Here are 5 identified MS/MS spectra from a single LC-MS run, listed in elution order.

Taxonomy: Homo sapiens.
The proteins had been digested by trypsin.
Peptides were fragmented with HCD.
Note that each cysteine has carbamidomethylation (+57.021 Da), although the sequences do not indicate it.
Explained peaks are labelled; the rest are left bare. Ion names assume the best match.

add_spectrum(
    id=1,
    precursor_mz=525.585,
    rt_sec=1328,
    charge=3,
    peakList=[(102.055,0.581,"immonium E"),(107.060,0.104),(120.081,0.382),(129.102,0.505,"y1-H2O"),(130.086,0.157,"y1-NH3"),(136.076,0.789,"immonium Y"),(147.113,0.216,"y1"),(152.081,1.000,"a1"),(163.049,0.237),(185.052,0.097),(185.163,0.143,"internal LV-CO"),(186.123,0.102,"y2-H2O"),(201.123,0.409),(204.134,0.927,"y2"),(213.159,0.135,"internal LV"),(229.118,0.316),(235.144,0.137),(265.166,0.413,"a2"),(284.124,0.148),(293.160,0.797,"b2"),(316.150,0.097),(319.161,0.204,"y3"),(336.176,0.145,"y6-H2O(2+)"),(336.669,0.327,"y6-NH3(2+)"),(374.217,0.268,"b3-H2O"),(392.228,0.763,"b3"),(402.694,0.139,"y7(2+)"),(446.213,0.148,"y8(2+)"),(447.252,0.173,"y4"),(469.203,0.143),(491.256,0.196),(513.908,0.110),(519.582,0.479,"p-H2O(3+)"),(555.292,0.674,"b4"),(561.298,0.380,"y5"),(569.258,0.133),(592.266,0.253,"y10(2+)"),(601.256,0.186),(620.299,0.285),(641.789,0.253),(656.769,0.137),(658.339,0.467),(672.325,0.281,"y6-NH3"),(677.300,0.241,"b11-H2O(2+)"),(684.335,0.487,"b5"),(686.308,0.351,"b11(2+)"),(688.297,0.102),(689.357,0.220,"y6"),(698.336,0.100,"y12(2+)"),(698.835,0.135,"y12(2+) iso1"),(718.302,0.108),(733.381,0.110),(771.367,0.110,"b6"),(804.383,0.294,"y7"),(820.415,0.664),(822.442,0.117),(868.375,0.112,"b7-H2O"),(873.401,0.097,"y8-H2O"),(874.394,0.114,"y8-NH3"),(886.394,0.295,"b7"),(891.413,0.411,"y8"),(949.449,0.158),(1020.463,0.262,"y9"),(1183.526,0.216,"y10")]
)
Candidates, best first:
1. [Acetyl]-HLVYESDQNKDGK, probability 0.99
Modifications: acetylation on the N-terminus
Share of listed intensity explained: 73%
Backbone bonds with an ion: 12 of 12
Source protein: Calumenin (CALU, O43852)
Organism: Homo sapiens
Precursor neutral mass: 1573.733 Da

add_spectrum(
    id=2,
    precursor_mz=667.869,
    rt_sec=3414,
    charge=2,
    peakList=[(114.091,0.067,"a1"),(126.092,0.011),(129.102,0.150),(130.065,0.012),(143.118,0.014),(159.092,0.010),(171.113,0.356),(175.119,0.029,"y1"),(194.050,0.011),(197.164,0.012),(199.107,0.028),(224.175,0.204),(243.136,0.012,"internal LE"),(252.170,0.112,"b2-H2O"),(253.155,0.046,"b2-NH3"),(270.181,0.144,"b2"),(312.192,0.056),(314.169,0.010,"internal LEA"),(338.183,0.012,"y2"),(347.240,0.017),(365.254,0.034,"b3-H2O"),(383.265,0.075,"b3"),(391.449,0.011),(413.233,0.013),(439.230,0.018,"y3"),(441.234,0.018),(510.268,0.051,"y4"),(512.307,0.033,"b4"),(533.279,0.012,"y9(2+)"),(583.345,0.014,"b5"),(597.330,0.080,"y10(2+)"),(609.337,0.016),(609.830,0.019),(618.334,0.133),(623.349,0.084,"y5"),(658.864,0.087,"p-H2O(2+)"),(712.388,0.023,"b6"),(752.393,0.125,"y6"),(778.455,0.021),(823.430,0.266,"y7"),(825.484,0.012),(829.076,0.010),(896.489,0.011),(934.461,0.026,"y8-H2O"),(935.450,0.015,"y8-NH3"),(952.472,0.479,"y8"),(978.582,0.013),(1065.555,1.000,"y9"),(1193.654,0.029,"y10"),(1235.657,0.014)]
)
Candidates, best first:
1. [Acetyl]-VKLEAEIATYR, probability 0.99
Modifications: acetylation on the N-terminus
Share of listed intensity explained: 71%
Backbone bonds with an ion: 10 of 10
Source protein: Keratin, type I cytoskeletal 18 (KRT18, P05783)
Organism: Homo sapiens
Precursor neutral mass: 1333.723 Da

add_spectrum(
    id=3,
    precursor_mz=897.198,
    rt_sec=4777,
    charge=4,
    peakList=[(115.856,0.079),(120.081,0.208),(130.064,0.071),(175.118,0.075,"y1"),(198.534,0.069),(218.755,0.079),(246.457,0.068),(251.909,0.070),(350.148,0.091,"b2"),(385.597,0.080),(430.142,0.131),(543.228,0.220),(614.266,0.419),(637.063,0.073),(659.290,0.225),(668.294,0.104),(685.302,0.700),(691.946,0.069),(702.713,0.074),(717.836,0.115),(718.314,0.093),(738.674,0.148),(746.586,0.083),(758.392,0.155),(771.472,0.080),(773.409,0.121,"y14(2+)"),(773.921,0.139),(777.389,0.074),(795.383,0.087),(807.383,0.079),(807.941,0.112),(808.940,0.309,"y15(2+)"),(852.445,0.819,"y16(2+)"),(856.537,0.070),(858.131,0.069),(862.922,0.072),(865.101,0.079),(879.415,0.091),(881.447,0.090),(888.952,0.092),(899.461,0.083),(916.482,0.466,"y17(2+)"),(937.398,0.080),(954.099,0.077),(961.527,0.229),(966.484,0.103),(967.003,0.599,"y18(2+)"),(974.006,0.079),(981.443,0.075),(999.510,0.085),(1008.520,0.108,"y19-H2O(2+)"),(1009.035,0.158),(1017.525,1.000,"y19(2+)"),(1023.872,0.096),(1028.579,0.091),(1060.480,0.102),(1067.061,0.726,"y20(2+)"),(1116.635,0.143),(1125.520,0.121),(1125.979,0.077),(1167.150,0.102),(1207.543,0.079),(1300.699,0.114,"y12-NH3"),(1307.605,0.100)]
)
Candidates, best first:
1. YWSQQIEESTTVVTTQSAEVGAAETTLTELRR isolated at M+1, probability 0.85
2. another sequence or form, probability 0.15
Modifications: none
Share of listed intensity explained: 41%
Backbone bonds with an ion: 9 of 31
Source protein: Keratin, type I cytoskeletal 18 (KRT18, P05783)
Organism: Homo sapiens
Precursor neutral mass: 3584.763 Da (M+1 peak)

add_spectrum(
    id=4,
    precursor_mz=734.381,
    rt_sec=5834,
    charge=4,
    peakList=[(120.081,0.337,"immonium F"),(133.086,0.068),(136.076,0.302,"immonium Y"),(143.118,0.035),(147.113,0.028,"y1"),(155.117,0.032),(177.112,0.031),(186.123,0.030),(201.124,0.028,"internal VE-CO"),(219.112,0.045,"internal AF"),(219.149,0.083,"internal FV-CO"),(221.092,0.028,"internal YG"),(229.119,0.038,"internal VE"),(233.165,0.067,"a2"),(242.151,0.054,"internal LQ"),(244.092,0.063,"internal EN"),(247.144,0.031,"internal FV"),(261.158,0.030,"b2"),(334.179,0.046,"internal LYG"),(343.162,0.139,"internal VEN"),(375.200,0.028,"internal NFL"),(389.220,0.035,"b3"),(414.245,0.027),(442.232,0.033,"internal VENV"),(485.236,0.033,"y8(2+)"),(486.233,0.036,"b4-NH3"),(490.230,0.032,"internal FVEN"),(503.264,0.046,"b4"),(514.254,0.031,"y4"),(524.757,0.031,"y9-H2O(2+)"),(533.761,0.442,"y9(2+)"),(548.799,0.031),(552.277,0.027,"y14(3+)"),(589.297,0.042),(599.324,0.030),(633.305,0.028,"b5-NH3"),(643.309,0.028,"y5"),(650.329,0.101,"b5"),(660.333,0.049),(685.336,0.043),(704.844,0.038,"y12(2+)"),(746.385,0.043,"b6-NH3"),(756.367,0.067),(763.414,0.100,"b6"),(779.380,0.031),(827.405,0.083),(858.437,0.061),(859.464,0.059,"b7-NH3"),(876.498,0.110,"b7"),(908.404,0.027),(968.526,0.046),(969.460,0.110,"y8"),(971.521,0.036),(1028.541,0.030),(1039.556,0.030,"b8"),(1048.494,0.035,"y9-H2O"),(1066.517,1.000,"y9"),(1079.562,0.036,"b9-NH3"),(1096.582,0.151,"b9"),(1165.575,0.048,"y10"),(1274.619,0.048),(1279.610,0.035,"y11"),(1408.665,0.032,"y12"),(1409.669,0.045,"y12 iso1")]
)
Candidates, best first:
1. FLQNFLLYGIAFVENVPPTQEHTEK, probability 0.99
Modifications: none
Share of listed intensity explained: 83%
Backbone bonds with an ion: 17 of 24
Source protein: Trimethyllysine dioxygenase, mitochondrial (TMLHE, Q9NVH6)
Organism: Homo sapiens
Precursor neutral mass: 2933.495 Da

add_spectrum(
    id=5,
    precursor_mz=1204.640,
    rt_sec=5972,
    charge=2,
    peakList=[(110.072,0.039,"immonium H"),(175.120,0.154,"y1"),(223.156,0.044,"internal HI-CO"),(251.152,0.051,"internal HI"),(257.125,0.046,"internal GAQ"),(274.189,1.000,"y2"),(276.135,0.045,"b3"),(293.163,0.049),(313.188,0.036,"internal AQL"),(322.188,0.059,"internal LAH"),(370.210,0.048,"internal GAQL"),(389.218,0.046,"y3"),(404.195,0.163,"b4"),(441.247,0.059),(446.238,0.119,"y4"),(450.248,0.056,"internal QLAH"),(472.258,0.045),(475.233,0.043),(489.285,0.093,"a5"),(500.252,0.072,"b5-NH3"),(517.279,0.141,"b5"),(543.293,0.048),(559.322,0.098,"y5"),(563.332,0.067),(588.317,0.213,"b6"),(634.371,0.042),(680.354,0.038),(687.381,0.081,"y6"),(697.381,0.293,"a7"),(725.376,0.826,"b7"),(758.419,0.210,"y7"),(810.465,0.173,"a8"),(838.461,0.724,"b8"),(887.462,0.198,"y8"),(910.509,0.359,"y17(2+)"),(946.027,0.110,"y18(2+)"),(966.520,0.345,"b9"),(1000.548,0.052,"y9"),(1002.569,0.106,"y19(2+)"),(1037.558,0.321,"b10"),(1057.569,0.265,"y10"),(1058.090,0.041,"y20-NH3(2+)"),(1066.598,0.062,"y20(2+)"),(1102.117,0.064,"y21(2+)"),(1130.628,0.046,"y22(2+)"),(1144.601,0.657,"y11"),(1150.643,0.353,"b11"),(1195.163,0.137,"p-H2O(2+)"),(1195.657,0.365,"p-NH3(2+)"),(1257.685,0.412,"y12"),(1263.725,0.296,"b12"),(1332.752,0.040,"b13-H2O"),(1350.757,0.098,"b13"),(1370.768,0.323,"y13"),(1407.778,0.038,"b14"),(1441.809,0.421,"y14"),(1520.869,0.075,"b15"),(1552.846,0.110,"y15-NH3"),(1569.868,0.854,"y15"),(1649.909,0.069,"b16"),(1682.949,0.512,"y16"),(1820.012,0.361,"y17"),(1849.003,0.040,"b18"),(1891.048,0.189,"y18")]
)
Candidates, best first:
1. FGAQLAHIQALISGIEAQLGDVR isolated at M+1, probability 0.90
Modifications: none
Share of listed intensity explained: 97%
Backbone bonds with an ion: 22 of 22
Source protein: Keratin, type I cytoskeletal 19 (KRT19, P08727)
Organism: Homo sapiens
Precursor neutral mass: 2407.265 Da (M+1 peak)